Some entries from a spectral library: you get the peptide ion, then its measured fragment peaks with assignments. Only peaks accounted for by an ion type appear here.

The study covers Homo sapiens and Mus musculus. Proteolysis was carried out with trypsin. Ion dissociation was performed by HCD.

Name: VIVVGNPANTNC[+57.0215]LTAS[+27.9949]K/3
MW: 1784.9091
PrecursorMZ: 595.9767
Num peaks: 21
129.102 538 y1-H2O
130.086 197 y1-NH3
147.113 351 y1
185.165 999 a2
213.159 626 b2
262.138 98 y2
283.140 156 int. NPA
312.231 215 b3
333.178 115 y3
370.207 102 int. VVGN
434.221 109 y4
582.359 347 b6
594.273 162 y11-NH3^2
602.779 137 y11^2
603.285 146 y11^2 isotope
821.382 224 y7
922.432 200 y8
1018.472 171 y9-H2O
1019.439 177 y9-NH3
1036.473 477 y9
1186.552 128 y11-H2O
How sure: very likely, 90%